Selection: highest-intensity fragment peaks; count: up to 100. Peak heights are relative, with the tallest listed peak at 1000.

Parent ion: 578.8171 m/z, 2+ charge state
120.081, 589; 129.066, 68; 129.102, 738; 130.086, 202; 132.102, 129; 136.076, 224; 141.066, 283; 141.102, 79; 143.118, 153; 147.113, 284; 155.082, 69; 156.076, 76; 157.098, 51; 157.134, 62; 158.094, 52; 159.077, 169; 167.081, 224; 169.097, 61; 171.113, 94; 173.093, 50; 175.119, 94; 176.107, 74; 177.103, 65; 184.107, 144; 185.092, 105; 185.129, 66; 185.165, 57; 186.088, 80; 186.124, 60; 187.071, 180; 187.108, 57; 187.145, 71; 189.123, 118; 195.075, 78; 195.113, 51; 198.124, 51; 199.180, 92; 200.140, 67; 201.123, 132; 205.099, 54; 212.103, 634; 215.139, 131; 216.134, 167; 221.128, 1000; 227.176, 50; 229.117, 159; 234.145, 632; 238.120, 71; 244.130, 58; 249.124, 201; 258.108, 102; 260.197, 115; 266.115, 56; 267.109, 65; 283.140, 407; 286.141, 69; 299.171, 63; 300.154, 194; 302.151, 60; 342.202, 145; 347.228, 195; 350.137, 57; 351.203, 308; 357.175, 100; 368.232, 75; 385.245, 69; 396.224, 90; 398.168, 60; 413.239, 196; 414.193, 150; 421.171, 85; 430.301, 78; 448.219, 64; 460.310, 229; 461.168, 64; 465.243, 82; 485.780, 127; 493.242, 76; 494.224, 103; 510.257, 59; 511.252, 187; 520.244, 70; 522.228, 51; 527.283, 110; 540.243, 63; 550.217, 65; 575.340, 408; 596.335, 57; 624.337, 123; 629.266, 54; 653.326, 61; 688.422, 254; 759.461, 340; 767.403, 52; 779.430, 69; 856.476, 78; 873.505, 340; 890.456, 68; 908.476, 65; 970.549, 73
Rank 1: ADPNAIDLISK (0.90)
PTMs: none | Chemical formula: C50H85N13O18 | Calculated mass: 1155.6136 Da | Bonds covered: 9 of 10 | Order not shown by the fragments: A1-D2
Explained peaks:
y_1-H2O: 129.102
y_2: 234.145
y_5: 575.340
int. PNA: 283.140
y_7: 759.461
y_8: 873.505
y_1: 147.113
y_6: 688.422
y_4: 460.310
y_1-NH3: 130.086
int. AIDL: 413.239
y_3: 347.228
int. AID: 300.154
int. PNAID: 511.252
b_2: 187.071
a_2: 159.077
y_2-H2O: 216.134
int. IDL: 342.202
y_9++: 485.780
int. PNAIDL: 624.337
int. PNAI: 396.224
y_8-NH3: 856.476
y_9: 970.549
int. NAI: 299.171
b_4: 398.168
b_3-H2O: 266.115

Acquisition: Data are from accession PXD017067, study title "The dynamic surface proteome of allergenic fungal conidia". Sample details: organism: Alternaria alternata; material: resting conidia. Peptides were generated by digestion with trypsin. The mass spectrometer was Q Exactive.